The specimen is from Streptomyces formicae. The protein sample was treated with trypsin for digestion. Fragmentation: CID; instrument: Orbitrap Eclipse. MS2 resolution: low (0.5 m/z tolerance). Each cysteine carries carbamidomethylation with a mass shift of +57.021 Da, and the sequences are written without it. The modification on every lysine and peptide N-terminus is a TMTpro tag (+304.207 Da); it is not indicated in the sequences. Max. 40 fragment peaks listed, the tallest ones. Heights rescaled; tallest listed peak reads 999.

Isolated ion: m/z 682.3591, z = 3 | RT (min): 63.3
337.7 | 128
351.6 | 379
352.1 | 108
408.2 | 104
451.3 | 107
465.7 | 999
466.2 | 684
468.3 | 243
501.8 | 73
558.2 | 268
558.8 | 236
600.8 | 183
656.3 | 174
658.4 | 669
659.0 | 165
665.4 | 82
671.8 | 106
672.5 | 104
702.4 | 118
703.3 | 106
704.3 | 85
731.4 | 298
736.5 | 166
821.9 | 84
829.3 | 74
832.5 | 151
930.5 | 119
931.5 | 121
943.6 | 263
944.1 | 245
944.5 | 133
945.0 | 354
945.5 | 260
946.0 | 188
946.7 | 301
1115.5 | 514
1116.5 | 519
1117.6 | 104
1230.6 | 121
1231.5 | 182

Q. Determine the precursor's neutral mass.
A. Neutral mass: 2044.055 Da; formula: (m/z − 1.00728) × 3.

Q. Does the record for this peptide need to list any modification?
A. No, none.

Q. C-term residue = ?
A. Arginine, symbol R.

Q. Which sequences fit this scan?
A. YPHIDPSVEQADLTR, 99%

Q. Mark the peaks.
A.
* 832.5 = y7
* 931.5 = y8
* 466.2 = y8++
* 1115.5 = y10
* 1230.6 = y11
* 468.3 = b1
* 702.4 = b3
* 351.6 = b3++
* 930.5 = b5
* 465.7 = b5++
* 671.8 = b9++
* 829.3 = b12++

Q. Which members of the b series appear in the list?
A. b1, b3, b5, b9 and b12.